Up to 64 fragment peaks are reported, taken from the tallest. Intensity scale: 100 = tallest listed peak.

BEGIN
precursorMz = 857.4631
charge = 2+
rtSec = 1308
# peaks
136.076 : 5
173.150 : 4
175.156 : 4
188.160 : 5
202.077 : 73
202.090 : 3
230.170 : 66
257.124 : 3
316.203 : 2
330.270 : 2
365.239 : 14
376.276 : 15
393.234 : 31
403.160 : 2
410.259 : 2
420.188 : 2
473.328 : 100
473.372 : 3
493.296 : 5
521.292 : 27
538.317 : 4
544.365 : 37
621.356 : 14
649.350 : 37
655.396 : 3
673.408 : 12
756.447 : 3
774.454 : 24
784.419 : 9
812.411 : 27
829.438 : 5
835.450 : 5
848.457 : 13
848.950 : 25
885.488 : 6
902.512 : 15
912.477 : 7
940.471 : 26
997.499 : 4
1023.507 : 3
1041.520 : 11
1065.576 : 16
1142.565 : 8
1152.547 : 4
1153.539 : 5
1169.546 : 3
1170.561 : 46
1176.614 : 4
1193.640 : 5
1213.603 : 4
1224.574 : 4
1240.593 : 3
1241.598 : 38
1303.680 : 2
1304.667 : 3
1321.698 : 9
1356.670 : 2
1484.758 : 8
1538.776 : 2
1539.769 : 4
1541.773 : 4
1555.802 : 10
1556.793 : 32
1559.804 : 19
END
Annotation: 376.276 y(1) +K[+229.1629]; 473.328 y(2) +P; 544.365 y(3) +A; 673.408 y(4) +E; 774.454 y(5) +T; 902.512 y(6) +Q; 1065.576 y(7) +Y; 1193.640 y(8) +Q; 1321.698 y(9) +Q; 393.234 b(1) +[+229.1629]-Y; 521.292 b(2) +Q; 649.350 b(3) +Q; 812.411 b(4) +Y; 940.471 b(5) +Q; 1041.520 b(6) +T; 1170.561 b(7) +E; 1241.598 b(8) +A; 655.396 y(4)-H2O; 756.447 y(5)-H2O; 885.488 y(6)-NH3; 1176.614 y(8)-NH3; 1303.680 y(9)-H2O; 1304.667 y(9)-NH3; 1023.507 b(6)-H2O; 1152.547 b(7)-H2O; 1153.539 b(7)-NH3; 1224.574 b(8)-NH3; 365.239 a(1); 493.296 a(2); 621.356 a(3); 784.419 a(4); 912.477 a(5); 1142.565 a(7); 1213.603 a(8); 848.457 p-H2O²⁺; 848.950 p-NH3²⁺; 257.124 int(QQ); 420.188 int(QQY); 136.076 imm(Y); 230.170 whole tag
Possible identities:
1. [+229.1629]-YQQYQTEAPK[+229.1629] (very strong, 99%)
Mods: a TMT 6/10/11-plex tag on the N-terminus and a TMT 6/10/11-plex tag on K10; Theoretical neutral mass: 1712.9139 Da; Explained intensity: 77%; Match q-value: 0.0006; Source protein: OmpH family outer membrane protein (EU348_12730, A0A411DNX3); Residues: 69-78; Neutral mass: 1712.912 Da

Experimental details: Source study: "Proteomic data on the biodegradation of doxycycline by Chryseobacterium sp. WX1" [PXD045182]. Taxon: Chryseobacterium sp. P567. Experimental condition: strain: WX1; material: cells; time: 24 h; medium: doxycycline degradation medium. The peptides result from digestion with trypsin. Acquisition: HCD on Orbitrap Exploris 480.